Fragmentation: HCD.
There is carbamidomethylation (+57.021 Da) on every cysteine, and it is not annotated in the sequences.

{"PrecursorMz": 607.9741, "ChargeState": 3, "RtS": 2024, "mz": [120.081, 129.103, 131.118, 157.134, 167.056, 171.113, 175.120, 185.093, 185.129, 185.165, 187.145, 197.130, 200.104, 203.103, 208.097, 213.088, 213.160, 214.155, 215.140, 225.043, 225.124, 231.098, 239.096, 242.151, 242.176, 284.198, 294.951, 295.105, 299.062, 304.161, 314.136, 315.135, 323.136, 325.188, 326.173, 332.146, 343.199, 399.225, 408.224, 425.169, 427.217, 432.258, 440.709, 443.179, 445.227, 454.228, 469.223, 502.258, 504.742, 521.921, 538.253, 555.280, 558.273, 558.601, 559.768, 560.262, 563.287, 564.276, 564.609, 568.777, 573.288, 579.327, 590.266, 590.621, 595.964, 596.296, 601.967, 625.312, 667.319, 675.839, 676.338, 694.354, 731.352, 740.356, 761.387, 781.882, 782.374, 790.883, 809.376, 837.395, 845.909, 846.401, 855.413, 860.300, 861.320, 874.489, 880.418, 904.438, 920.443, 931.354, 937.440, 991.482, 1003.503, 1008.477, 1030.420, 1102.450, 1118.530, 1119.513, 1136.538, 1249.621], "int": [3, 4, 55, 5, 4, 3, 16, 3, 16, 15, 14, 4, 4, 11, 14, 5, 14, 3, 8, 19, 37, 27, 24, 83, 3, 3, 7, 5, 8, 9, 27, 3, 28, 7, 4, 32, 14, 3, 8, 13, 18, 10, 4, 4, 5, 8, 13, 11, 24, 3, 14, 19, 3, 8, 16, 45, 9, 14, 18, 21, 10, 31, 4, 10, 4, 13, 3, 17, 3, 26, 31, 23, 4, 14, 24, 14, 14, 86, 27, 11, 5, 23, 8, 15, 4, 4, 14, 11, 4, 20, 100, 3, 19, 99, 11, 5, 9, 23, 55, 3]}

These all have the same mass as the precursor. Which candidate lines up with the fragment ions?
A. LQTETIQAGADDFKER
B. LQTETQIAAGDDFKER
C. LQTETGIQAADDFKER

Best fit: A
Series b and y, matched ions: 22 for A, 18 for B and 16 for C.

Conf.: 0.99
Fragment ions:
mz,ion
120.08,immonium F
175.12,y1
187.15,int. TI-CO
197.13,int. TI-H2O
200.10,int. QA
203.10,int. TE-CO
213.09,int. TE-H2O
214.16,a2
215.14,int. TI
225.12,b2-NH3
231.10,int. TE
242.15,b2
304.16,y2
314.14,int. TET-H2O
325.19,b3-H2O
326.17,b3-NH3
332.15,int. TET
343.20,b3
432.26,y3
440.71,y7^2
445.23,int. TETI
454.23,b4-H2O
469.22,y8^2
504.74,y9^2
555.28,b5-H2O
559.77,y10-H2O^2
560.26,y10-NH3^2
568.78,y10^2
573.29,b5
579.33,y4
601.97,precursor-H2O^3
625.31,y11^2
667.32,y12-NH3^2
675.84,y12^2
676.34,y5-H2O
694.35,y5
731.35,y13-H2O^2
740.36,y13^2
781.88,y14-H2O^2
782.37,y14-NH3^2
790.88,y14^2
809.38,y6
845.91,y15-H2O^2
846.40,y15-NH3^2
880.42,y7
937.44,y8
1008.48,y9
1118.53,y10-H2O
1119.51,y10-NH3
1136.54,y10
1249.62,y11